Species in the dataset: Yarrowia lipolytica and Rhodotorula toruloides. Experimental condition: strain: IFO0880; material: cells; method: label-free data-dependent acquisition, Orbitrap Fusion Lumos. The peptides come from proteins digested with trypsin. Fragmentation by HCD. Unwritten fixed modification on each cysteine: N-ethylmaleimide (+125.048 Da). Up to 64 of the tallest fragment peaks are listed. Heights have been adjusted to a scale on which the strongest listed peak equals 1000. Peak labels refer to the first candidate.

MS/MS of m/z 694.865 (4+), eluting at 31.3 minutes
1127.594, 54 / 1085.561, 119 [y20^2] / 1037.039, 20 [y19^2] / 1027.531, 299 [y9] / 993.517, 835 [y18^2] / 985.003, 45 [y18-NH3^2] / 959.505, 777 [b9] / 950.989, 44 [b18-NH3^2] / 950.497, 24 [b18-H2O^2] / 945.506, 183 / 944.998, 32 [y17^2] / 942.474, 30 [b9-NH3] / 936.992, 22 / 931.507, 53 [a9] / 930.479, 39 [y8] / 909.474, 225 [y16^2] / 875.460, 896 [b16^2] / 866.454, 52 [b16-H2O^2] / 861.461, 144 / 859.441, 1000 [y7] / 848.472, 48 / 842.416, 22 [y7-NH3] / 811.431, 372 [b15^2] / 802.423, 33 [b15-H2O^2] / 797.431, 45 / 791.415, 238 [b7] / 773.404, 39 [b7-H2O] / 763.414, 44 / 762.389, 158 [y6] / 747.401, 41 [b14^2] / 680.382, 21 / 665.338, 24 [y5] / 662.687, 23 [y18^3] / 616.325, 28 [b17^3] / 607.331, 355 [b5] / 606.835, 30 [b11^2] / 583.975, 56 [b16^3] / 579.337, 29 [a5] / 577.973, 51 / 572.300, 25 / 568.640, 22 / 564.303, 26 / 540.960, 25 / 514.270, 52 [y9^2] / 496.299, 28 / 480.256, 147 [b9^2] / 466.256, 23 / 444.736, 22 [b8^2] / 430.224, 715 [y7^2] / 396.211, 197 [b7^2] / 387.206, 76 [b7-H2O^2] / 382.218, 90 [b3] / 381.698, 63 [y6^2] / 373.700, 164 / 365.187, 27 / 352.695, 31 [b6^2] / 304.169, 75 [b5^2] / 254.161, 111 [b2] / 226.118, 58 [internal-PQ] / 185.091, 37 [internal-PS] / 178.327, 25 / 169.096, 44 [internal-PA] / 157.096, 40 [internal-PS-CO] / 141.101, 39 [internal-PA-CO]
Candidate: RPQPQPSPAPRPPSQQPAPPQAQYR
Conf.: confident
PTMs: none | Calculated monoisotopic mass: 2775.4317 Da | Matched intensity: 89% | Cleavages seen: 15 of 24 | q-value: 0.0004 | Order not shown by the fragments: R1-P2, P4-Q5, P10-R11, P12-S14, Q21-R25